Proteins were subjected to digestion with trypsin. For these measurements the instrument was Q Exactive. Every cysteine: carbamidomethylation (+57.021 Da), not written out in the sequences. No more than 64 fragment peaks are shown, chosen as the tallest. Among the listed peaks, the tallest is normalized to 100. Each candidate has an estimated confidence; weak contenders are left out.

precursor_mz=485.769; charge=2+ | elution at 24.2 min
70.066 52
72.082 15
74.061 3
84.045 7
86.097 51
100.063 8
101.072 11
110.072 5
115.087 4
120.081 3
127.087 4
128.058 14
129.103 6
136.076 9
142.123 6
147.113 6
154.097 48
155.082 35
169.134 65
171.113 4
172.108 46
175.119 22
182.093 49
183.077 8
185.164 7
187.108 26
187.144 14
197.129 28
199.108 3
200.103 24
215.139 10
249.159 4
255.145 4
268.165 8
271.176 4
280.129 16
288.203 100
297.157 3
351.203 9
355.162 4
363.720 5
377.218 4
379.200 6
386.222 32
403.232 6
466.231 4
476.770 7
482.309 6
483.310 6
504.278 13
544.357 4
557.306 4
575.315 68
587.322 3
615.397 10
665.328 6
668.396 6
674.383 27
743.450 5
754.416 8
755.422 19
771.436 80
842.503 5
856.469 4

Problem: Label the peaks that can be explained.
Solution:
70.07 → immonium P
72.08 → immonium V
74.06 → immonium T
84.05 → immonium Q-NH3
86.10 → immonium L/I
101.07 → a1
169.13 → internal PV-CO
171.11 → internal VA
172.11 → a2
175.12 → y1
182.09 → b2-H2O
183.08 → b2-NH3
197.13 → internal PV
200.10 → b2
268.17 → internal APV
271.18 → y2-NH3
280.13 → b3-NH3
288.20 → y2
297.16 → b3
377.22 → y7-H2O²⁺
379.20 → b4-NH3
386.22 → y7²⁺
403.23 → y3
504.28 → y4
557.31 → y5-H2O
575.32 → y5
665.33 → b7-H2O
674.38 → y6
754.42 → y7-NH3
771.44 → y7

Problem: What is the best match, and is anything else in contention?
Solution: QAPVATDLR (99%)

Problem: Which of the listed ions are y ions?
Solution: y1, y2, y3, y4, y5, y6 and y7.

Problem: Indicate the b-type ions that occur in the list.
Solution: b2 and b3.

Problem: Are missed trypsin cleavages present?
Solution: Missed cleavages: none.